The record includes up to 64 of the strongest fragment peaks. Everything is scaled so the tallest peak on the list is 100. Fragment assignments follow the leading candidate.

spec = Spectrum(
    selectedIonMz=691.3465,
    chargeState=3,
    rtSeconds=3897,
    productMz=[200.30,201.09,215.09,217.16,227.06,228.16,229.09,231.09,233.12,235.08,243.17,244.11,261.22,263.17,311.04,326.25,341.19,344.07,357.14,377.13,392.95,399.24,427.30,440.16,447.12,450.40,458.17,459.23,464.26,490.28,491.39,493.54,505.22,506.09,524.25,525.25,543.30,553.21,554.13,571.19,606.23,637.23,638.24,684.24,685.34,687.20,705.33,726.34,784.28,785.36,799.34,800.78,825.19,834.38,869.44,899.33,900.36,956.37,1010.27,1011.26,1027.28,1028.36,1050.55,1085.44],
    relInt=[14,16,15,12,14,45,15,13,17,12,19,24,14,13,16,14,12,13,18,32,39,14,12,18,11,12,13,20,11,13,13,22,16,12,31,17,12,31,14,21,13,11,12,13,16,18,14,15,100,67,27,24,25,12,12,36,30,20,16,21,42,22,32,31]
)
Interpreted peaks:
mz,ion
784.28,y6
228.16,b2
1027.28,y8
392.95,y6^2+
899.33,y7
377.13,y3
524.25,y4
553.21,b5-18
799.34,b7
1028.36,y8 isotope
571.19,b5
357.14,b3
687.20,y5
440.16,b4-18
554.13,b5-18 isotope
458.17,b4
684.24,b6 or b12-18^2+
344.07,y5^2+
637.23,y10^2+
Top hit: NLETLIDFVQDPYFTEK
Reliability: near certain
Mods: none; Molecular formula: C96H142N20O31; Calculated monoisotopic mass: 2071.0150 Da; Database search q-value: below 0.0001; From protein: Uncharacterized zinc protease YmfH (ymfH, O31766); Order not fixed by the main ion series: N1-L2, I6-D7, F8-V9, T15-K17

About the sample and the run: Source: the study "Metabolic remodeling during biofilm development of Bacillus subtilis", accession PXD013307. This one is from Bacillus subtilis subsp. subtilis NCIB 3610 = ATCC 6051 = DSM 10. The sample: strain: NCIB 3610; material: pellicle biofilm cells; time: 28 h. Digest: trypsin. Fragmentation: HCD. The fragment scans are low resolution (about ±0.5 m/z).